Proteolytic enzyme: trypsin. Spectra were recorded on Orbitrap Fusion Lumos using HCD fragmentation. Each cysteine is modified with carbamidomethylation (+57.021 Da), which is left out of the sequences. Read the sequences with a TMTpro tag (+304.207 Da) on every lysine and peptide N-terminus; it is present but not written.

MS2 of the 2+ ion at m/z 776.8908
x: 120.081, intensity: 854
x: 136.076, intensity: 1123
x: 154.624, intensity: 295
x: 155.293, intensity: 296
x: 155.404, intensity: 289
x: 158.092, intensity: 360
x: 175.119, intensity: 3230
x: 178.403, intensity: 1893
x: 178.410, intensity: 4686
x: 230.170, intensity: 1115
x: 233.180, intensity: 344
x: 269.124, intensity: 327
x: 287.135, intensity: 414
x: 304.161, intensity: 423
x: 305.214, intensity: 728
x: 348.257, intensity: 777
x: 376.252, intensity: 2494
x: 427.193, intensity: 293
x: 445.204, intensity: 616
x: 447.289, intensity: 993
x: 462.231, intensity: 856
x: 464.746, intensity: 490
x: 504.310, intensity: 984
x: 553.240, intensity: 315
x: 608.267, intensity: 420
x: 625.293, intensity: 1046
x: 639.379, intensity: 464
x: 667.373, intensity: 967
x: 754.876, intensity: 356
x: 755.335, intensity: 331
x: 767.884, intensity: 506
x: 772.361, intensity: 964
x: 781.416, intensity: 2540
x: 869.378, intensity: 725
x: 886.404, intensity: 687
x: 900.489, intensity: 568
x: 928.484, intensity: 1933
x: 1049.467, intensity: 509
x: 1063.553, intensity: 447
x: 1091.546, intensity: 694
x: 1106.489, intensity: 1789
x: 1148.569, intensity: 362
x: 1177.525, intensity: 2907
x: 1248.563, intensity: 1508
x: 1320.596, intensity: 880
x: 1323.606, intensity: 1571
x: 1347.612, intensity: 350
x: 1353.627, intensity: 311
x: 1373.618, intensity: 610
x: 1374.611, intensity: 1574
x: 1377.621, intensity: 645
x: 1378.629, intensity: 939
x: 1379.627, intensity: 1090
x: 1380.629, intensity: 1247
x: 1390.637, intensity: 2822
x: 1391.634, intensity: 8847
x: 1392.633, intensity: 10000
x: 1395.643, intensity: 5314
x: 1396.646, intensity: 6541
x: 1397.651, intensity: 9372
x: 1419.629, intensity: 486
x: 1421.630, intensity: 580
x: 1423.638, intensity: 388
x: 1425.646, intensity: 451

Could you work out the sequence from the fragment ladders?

The precursor at m/z 776.8908 with charge 2+ has a neutral mass of 1551.767 Da.

From the C-terminus, the y series, with water plus one proton (19.018) as its origin:
y1 175.119: +156.101 = R
y2 304.161: +129.042 = E
y4 462.231: +158.070 = possibly A + S, or G + T
y5 625.293: +163.062 = Y
y6 772.361: +147.068 = F
y7 886.404: +114.043 = N
y8 1049.467: +163.063 = Y
y9 1106.489: +57.022 = G
y10 1177.525: +71.036 = A
Gap from the last y ion to MH+: 375.25 = A with the terminal +304.21

Reading from the N-terminal end, the b series starts at a proton (1.007):
b1 376.252: +375.245 = A with the terminal +304.21
b2 447.289: +71.037 = A
b3 504.310: +57.021 = G
b4 667.373: +163.063 = Y
b5 781.416: +114.043 = N
b6 928.484: +147.068 = F
b7 1091.546: +163.062 = Y
b8 1148.569: +57.023 = G
Delta mass, final b ion to full peptide (MH+ minus water): 386.19 = a gap (residues unknown)

Between the cleavages of b 1148.569 and y 304.161, by the precursor mass: 101.05 = T

Assigned peptide AAGYNFYGTER, theoretical mass 1551.764 Da.

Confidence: very strong, 99%
Peak labels:
175.119  y1
304.161  y2
462.231  y4
625.293  y5
772.361  y6
886.404  y7
1049.467  y8
1106.489  y9
1177.525  y10
376.252  b1
447.289  b2
504.310  b3
667.373  b4
781.416  b5
928.484  b6
1091.546  b7
1148.569  b8
158.092  y1-17
287.135  y2-17
445.204  y4-17
608.267  y5-17
755.335  y6-17
869.378  y7-17
348.257  a1
639.379  a4
900.489  a6
1063.553  a7
767.884  precursor-18^2
120.081  imm F
136.076  imm Y
305.214  whole tag